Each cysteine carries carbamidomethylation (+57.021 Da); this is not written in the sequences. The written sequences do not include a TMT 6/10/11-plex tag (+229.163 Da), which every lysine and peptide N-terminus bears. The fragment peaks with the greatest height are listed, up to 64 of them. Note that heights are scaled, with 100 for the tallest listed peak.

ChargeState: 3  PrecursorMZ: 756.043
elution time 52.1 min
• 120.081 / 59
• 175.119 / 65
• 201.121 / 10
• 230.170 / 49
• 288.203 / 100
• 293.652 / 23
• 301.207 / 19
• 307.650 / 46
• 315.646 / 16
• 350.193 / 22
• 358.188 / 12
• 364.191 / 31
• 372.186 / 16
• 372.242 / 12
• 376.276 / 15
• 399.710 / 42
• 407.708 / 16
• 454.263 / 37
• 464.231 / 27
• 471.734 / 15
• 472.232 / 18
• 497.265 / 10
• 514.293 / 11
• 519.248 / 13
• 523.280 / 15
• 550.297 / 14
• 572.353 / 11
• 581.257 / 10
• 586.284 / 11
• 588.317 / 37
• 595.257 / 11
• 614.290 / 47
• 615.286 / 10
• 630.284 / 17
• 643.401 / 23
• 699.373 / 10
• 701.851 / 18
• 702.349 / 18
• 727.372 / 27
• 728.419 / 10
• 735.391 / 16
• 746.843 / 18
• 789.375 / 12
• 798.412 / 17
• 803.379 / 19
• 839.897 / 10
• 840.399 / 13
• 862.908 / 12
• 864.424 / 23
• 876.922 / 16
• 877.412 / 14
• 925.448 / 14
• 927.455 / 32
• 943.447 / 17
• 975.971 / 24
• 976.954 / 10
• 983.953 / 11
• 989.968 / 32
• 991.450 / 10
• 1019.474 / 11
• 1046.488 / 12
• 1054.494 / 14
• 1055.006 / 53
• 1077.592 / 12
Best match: AASEFESSEGVFLFPELR and a sodium ion in place of a proton (+21.982 Da), position not fixed by the fragments
ID confidence: 90%
From protein: Calsyntenin-1 (CLSTN1, O94985) | Position in protein: 666-683
Annotation:
175.12 y1
288.20 y2
514.29 y4
1077.59 y9
701.85 y12^2
839.90 y14^2
301.21 b1
372.24 b2
588.32 b4
735.39 b5
864.42 b6
497.27 y4-17
120.08 imm. F
230.17 intact tag
702.35 y12^2 isotope
840.40 y14^2 isotope

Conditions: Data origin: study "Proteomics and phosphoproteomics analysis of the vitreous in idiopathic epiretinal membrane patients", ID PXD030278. The sample analysed here came from Homo sapiens. The study characterizes the vitreous proteome and phosphoproteome of patients with idiopathic epiretinal membrane, compared with patients with idiopathic macular hole as controls, to find fibrosis-related biomarkers and therapeutic targets. Samples were TMT-labelled and pooled, with parallel reaction monitoring used for verification. Sample details: material: vitreous humor. Protease used: trypsin. Precursors were fragmented using HCD; instrument: Orbitrap Exploris 480.